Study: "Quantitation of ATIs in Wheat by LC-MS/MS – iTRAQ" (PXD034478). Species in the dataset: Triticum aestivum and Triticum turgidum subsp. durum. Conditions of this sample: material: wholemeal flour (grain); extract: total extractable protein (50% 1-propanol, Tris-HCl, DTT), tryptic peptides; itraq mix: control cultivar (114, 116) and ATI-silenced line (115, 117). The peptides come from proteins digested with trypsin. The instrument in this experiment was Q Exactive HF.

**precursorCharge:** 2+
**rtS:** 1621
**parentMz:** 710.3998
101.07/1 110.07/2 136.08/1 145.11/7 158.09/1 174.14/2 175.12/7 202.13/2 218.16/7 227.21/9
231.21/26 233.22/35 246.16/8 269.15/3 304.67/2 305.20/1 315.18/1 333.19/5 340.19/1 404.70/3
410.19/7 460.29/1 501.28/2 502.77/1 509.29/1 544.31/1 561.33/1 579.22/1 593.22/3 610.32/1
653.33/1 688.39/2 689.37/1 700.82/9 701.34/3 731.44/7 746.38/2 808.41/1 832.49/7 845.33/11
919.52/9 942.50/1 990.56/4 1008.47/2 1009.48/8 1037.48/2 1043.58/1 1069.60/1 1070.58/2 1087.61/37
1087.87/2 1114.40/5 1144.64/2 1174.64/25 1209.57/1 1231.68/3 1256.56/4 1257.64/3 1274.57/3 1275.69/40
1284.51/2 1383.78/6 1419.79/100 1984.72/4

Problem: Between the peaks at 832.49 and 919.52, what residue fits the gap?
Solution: Gap of 87.03 observed, consistent with residue mass 87.03 for serine (S).

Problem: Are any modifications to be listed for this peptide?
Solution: Yes. Mods: an iTRAQ 4-plex tag on the N-terminus.

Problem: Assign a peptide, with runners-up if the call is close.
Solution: {"[+144.1021]-TSPASTGLTLATR": "99%"}

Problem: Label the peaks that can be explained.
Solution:
mz,ion
1419.79,precursor
1087.61,y11
1174.64,y12
919.52,y9
246.16,b1
832.49,y8
175.12,y1
218.16,a1
145.11,whole tag
731.44,y7
333.19,b2
990.56,y10
501.28,b4
1144.64,b11
1070.58,y11-NH3
746.38,b7
544.31,y11²⁺
460.29,y4
305.20,a2
561.33,y5
689.37,b6
315.18,b2-H2O
1069.60,y11-H2O
942.50,b9-H2O
158.09,y1-NH3